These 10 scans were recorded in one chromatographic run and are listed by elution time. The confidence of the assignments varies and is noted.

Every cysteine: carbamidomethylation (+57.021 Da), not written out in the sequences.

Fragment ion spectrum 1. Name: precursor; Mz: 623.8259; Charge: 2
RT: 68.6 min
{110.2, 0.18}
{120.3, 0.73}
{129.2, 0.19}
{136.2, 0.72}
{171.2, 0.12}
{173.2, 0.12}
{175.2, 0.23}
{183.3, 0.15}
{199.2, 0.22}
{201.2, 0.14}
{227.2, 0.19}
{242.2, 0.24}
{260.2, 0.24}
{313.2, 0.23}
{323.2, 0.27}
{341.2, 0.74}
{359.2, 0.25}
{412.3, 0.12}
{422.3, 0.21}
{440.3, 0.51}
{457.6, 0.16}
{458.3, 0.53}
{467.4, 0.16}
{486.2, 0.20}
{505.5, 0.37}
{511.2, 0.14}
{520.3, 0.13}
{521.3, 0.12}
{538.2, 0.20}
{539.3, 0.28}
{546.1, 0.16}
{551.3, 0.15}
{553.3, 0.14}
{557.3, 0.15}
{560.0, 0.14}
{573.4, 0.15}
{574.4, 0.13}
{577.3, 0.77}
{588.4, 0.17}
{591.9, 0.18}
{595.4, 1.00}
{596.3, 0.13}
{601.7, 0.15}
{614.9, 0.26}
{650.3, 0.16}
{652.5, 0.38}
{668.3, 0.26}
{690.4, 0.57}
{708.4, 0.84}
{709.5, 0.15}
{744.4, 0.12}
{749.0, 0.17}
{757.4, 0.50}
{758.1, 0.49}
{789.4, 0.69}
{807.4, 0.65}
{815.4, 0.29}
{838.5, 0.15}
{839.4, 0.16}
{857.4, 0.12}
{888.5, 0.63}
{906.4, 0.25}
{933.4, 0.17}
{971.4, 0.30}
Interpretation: DGSVVVLGFTD(-h2o)R - about even, 55% / DGSVVVLGFT(-h2o)DR - less likely, 25% / other - less likely, 20%
Neutral mass: 1245.637 Da
Peak assignments (top candidate): y1 175.2; y4 520.3; y5 577.3; y6 690.4; y7 789.4; y8 888.5; b2 173.2; b3 260.2; b4 359.2; b5 458.3; b6 557.3; b3-H2O 242.2; b4-H2O 341.2; b5-H2O 440.3; b6-H2O 539.3; b7-H2O 652.5; p-H2O++ 614.9; Imm-F 120.3

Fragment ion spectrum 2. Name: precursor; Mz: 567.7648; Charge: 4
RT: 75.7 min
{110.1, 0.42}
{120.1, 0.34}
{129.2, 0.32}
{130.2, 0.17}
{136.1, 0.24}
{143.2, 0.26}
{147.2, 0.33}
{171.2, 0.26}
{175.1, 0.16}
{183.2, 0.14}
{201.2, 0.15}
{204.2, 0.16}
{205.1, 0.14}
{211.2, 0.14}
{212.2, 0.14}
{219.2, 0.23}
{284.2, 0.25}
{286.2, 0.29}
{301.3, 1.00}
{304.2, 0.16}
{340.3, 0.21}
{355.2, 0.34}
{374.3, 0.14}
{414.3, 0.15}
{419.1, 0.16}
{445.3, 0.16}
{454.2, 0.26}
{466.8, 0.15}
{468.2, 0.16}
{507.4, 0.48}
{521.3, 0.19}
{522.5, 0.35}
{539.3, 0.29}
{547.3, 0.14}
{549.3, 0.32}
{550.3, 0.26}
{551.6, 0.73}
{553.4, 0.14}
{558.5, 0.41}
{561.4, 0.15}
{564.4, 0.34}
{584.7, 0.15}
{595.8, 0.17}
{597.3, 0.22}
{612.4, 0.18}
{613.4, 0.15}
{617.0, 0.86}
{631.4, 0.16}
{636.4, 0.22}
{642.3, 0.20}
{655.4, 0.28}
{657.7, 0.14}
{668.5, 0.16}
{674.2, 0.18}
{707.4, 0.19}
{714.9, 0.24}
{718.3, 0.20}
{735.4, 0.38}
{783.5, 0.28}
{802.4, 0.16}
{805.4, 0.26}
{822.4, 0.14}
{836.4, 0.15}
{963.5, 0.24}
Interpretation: M(ox)GVDPWHNWDAHYEVLPGK at M+1 - almost certain, 99%
Chemical formula: C104H143N27O29S
Calculated mass: 2266.0266 Da
Neutral mass: 2267.030 Da (M+1 peak)
Residues whose order the peaks leave open: M1-V3, P5-W6, N8-D10, A11-H12, E14-V15
Peak assignments: y1 147.2; y2 204.2; y3 301.3; y4 414.3; y6 642.3; y7 805.4; y9++ 507.4; y12++ 714.9; y13++ 783.5; y15+++ 617.0; b3 304.2; b4 419.1; y1-H2O 129.2; y3-NH3 284.2; b3-H2O 286.2; b9-H2O++ 561.4; a1 120.1; Imm-H 110.1; Imm-Y 136.1

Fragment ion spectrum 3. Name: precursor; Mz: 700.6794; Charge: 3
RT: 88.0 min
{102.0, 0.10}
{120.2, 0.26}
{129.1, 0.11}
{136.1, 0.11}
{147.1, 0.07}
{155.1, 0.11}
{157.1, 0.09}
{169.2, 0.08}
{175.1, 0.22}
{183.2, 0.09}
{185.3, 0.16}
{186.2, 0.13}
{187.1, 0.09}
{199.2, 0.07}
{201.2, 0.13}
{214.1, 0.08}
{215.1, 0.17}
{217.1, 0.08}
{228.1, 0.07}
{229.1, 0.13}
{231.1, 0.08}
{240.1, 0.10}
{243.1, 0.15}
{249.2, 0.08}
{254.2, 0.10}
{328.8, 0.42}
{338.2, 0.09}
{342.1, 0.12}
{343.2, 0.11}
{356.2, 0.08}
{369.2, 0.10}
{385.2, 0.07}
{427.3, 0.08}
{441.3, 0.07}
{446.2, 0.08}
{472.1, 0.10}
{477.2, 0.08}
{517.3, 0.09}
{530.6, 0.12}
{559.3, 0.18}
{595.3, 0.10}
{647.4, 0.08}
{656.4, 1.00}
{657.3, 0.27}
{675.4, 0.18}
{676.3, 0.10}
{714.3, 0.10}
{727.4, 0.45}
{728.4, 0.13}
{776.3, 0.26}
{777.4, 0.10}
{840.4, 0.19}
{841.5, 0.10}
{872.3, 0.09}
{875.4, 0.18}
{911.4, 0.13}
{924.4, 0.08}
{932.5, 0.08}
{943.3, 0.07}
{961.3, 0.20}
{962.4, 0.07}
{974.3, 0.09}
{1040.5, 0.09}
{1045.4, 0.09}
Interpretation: GPVDN(deam)DGFSAVEAIAPGVIDR - highly likely, 90%
Chemical formula: C91H142N24O33
Calculated mass: 2099.0171 Da
Neutral mass: 2099.016 Da
Residues whose order the peaks leave open: G1-P2, N5-A10, A13-I14, G17-D20
Peak assignments: y1 175.1; y5 559.3; y6 656.4; y7 727.4; y9 911.4; y10 1040.5; y18++ 924.4; b2 155.1; b3 254.2; b4 369.2; b10 961.3; b12++ 595.3; y1-H2O 157.1; y3-H2O 385.2; b9-H2O 872.3; b10-H2O 943.3; y6++ or b7++ 328.8; y8 or b18-H2O++ 840.4; Imm-F 120.2; y6 M+1 657.3; y7 M+1 728.4; b10 M+1 962.4

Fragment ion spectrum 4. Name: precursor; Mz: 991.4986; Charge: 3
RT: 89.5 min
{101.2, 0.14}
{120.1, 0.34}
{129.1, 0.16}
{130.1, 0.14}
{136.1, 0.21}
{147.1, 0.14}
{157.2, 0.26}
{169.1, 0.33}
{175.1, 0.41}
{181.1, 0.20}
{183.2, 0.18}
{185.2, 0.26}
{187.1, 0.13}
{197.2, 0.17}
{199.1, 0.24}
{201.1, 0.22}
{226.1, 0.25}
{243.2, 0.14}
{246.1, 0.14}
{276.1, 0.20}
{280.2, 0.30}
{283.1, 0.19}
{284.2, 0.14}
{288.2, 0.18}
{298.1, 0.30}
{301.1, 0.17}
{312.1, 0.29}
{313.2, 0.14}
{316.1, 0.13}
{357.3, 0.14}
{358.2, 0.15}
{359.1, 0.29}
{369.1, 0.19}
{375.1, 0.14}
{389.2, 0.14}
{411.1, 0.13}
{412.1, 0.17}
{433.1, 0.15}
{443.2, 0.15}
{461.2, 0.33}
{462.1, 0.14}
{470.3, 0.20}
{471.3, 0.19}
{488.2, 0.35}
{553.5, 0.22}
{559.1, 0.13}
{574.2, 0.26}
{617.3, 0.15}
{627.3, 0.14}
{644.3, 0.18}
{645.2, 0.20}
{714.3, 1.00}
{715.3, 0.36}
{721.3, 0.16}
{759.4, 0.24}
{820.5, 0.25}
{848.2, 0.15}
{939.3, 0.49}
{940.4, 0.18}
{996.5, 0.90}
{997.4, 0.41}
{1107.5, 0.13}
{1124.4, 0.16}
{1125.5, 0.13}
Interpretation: AIPTVYLFQN(deam)GQPVDGFQGPQPEEAIR - more likely than not, 65% / AIPTVYLFQNGQ(deam)PVDGFQGPQPEEAIR - less likely, 10% / AIPTVYLFQ(deam)NGQPVDGFQGPQPEEAIR - less likely, 5% / other - less likely, 20%
Neutral mass: 2971.474 Da
Peak assignments (top candidate): y1 175.1; y2 288.2; y3 359.1; y4 488.2; y5 617.3; y6 714.3; y8 939.3; y9 996.5; y10 1124.4; y15++ 820.5; b6 645.2; y10-NH3 1107.5; b6-H2O 627.3; y8++ or y4-H2O 470.3; Imm-F 120.1; Imm-Y 136.1; y6 M+1 715.3; y8 M+1 940.4; y9 M+1 997.4; y10 M+1 1125.5

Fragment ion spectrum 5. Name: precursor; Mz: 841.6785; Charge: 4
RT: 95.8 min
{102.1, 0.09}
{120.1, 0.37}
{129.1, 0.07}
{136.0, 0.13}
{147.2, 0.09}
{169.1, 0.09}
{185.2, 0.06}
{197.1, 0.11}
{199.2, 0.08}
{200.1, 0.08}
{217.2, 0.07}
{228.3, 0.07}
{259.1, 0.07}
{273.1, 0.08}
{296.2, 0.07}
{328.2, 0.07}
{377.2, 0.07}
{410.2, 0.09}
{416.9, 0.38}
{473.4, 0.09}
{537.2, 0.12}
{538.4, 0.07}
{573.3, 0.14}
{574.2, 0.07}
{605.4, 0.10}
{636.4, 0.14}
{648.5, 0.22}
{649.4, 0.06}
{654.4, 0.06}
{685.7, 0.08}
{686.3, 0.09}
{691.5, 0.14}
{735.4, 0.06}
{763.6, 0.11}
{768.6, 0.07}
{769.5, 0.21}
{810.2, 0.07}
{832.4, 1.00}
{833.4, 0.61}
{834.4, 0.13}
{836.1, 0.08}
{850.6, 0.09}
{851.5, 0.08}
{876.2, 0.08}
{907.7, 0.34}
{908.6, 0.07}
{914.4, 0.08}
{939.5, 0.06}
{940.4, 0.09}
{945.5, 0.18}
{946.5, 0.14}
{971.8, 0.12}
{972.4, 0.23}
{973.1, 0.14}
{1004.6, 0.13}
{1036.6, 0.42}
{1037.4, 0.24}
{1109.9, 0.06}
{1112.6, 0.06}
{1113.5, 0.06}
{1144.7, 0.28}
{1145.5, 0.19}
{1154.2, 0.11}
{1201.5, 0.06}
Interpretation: (+26)-VM(ox)VTSHLGRPTEGEYNEEFSLLPVVNYLK - more likely than not, 65% / other - less likely, 35%
Neutral mass: 3362.685 Da
Peak assignments: y4 537.2; y5 636.4; y6 735.4; y7 832.4; y7++ 416.9; y8 945.5; y10++ 573.3; y15++ 914.4; b2 273.1; b7 810.2; b15++ 850.6; b16++ 907.7; b16+++ 605.4; b17++ 972.4; b17+++ 648.5; b18++ 1036.6; b18+++ 691.5; b19++ 1109.9; y1-H2O 129.1; y19-H2O++ 1113.5; y8++ or b4 473.4; Imm-F 120.1; Imm-Y 136.0; y7 M+1 833.4; y8 M+1 946.5

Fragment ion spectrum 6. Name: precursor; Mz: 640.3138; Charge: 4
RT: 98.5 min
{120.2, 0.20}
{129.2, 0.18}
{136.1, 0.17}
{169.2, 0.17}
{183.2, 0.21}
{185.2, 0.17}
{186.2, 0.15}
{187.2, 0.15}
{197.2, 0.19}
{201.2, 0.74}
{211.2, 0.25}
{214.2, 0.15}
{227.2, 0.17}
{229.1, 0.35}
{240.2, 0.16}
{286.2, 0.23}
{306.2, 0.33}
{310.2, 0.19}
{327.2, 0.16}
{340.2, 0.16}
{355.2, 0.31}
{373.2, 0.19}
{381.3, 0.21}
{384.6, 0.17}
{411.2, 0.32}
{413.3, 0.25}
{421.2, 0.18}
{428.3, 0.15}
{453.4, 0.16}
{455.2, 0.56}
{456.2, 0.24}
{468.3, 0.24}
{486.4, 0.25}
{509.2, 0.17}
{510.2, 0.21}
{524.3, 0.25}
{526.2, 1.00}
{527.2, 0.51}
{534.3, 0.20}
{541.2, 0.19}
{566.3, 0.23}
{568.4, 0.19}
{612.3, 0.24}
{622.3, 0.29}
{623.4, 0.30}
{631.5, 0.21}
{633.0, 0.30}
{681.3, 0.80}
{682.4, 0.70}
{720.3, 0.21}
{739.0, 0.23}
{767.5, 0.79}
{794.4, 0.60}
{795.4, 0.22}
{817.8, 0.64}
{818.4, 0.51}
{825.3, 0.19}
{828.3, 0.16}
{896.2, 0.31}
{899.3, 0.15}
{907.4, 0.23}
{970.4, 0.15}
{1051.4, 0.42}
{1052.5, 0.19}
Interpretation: (+26)-LAEDALEGVTGLVEYHDHFNRF - highly likely, 85% / other - less likely, 15%
Calculated mass: 2557.2238 Da
Neutral mass: 2557.226 Da
Residues whose order the peaks leave open: L1-A2, L6-E7, L12-V13, H16-D17, H18-F22
Peak assignments: y5 720.3; y8++ 568.4; y9++ 633.0; y11++ 739.0; y12++ 767.5; y13++ 817.8; y15++ 896.2; b2 211.2; b3 340.2; b4 455.2; b5 526.2; b8 825.3; b15++ 794.4; y4-NH3 566.3; a2 183.2; Imm-F 120.2; Imm-Y 136.1

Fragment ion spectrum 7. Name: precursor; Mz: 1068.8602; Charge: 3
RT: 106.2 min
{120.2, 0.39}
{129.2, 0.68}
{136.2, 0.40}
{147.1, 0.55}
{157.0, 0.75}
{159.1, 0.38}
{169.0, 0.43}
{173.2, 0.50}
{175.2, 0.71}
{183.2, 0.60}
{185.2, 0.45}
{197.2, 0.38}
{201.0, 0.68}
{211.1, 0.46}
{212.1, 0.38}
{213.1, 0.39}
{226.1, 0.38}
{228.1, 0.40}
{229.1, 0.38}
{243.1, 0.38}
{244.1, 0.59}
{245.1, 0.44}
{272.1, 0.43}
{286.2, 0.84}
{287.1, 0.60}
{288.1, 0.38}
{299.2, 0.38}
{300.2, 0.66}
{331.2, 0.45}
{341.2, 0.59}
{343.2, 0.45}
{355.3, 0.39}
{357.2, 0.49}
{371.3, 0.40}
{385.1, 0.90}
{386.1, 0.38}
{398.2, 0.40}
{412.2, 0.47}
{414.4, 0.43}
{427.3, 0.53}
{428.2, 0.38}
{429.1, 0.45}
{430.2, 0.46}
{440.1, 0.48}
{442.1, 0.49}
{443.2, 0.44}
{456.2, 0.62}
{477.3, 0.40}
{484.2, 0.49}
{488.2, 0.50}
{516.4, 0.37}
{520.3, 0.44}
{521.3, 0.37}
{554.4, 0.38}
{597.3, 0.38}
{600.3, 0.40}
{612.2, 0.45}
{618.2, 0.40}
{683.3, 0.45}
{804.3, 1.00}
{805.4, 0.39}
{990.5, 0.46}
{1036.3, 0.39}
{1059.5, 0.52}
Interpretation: none found
Neutral mass: 3203.559 Da

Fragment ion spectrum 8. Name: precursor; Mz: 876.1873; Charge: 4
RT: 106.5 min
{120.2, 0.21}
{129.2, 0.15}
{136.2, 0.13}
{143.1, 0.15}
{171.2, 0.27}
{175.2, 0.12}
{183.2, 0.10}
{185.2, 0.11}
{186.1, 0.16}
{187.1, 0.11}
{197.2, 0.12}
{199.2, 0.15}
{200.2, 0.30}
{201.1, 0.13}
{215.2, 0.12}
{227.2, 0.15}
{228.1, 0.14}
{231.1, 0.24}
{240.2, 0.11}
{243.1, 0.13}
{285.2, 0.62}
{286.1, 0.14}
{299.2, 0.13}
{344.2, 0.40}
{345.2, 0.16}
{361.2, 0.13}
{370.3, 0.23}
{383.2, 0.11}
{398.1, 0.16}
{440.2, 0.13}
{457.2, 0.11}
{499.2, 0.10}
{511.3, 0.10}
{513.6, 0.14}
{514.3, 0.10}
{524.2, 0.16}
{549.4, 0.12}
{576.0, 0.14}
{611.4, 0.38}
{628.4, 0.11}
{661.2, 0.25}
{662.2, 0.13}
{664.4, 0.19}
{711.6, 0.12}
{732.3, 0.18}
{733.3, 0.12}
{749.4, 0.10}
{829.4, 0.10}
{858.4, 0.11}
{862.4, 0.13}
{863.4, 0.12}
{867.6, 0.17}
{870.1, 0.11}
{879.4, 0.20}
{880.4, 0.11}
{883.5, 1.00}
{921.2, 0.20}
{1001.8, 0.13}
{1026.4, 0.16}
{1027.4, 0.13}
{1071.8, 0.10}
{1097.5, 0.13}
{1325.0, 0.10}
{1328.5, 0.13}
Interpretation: VANLTELLPGITHEQVCQAVTEAFFAHYGER at M+1 - almost certain, 98%
Chemical formula: C156H238N42O48S
Calculated mass: 3499.7194 Da
Neutral mass: 3500.720 Da (M+1 peak)
Residues whose order the peaks leave open: V1-A2, P9-V16, C17-Q18, A19-V20, T21-E22, G29-E30
Peak assignments: y1 175.2; y3 361.2; y4 524.2; y5 661.2; y6 732.3; y7 879.4; y7++ 440.2; y8 1026.4; y9 1097.5; y9++ 549.4; y11++ 664.4; y13++ 749.4; y23+++ 883.5; b2 171.2; b3 285.2; b4 398.1; b5 499.2; b6 628.4; b16++ 858.4; y3-NH3 344.2; a2 or b3++ 143.1; Imm-F 120.2; y5 M+1 662.2; y7 M+1 880.4; y8 M+1 1027.4

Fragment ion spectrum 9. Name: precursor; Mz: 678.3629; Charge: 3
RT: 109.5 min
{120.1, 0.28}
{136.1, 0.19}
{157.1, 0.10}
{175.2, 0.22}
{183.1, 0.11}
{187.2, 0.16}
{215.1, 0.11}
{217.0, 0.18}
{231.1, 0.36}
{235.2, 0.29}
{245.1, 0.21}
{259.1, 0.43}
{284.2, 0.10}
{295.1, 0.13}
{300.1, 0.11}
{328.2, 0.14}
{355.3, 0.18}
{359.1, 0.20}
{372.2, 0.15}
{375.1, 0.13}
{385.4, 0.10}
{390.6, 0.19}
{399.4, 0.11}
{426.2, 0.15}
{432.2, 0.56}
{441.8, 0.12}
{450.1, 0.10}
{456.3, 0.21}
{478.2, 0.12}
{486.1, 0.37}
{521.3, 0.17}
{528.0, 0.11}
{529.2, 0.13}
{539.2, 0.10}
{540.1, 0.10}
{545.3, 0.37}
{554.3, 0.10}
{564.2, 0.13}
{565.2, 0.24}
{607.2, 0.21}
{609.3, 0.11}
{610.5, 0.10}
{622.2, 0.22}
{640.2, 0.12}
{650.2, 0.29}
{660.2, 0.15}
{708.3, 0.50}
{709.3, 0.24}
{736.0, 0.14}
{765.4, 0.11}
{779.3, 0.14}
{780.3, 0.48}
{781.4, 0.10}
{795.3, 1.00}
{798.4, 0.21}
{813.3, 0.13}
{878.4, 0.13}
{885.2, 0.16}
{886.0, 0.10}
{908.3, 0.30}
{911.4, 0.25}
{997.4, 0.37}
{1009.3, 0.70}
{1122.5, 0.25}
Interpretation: (+26)-TMLNPGSALLTLSYLGAER - more likely than not, 80% / other - less likely, 20%
Neutral mass: 2032.067 Da
Peak assignments: y1 175.2; y3 375.1; y4 432.2; y5 545.3; y6 708.3; y7 795.3; y8 908.3; y9 1009.3; y10 1122.5; b2 259.1; b3 372.2; b4 486.1; b6 640.2; b8 798.4; b9 911.4; b9++ 456.3; b5-H2O 565.2; b6-H2O 622.2; b8-H2O 780.3; b11-H2O++ 554.3; b14-H2O++ 736.0; a2 231.1; Imm-Y 136.1; y6 M+1 709.3; b8-H2O M+1 781.4

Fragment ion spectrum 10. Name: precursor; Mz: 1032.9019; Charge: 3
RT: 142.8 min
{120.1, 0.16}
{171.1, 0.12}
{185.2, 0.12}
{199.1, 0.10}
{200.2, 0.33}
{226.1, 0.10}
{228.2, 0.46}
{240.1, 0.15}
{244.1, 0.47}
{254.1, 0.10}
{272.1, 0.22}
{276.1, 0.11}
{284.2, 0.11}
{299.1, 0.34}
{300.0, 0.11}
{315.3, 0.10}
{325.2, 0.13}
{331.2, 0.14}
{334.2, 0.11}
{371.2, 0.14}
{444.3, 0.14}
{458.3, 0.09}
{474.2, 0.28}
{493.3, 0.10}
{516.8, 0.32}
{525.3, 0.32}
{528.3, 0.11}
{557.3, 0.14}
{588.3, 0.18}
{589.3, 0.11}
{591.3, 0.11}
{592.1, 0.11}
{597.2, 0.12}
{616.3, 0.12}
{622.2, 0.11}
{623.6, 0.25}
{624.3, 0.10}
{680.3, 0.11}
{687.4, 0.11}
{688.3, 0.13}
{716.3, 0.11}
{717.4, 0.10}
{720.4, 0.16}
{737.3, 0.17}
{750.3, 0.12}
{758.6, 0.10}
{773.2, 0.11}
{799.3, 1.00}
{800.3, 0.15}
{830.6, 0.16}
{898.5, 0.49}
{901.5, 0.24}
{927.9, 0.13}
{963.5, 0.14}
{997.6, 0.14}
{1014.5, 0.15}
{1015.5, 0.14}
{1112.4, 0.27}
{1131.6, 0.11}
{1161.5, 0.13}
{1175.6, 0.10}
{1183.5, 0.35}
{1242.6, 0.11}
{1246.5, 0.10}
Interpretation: LGEFIGVPHVLTTTSGSSAN(deam)LLALTALTSPK - more likely than not, 75% / LGEFIGVPHVLTTTSGSSANLLALTALTSPK at M+1 - less likely, 10% / other - less likely, 15%
Neutral mass: 3095.684 Da
Peak assignments (top candidate): y2 244.1; y3 331.2; y6 616.3; y8 830.6; y9 901.5; y10 1014.5; y12 1242.6; y16++ 773.2; b2 171.1; b7 716.3; b10++ 525.3; b19++ 927.9; y2-H2O 226.1; y5-NH3 528.3; y10-NH3 997.6; a3 272.1; a7 688.3; Imm-F 120.1

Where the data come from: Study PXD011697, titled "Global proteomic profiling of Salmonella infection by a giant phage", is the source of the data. Material from Salmonella phage SPN3US was analysed. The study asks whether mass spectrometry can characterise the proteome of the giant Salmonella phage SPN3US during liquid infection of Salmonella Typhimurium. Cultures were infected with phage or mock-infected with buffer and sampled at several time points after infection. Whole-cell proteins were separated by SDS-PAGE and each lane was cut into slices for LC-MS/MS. Conditions of this sample: material: cells; medium: M9CA medium with glucose. Peptides were produced with trypsin as the protease. Data acquired on Orbitrap Fusion Lumos. The fragment scans are low resolution (about ±0.5 m/z).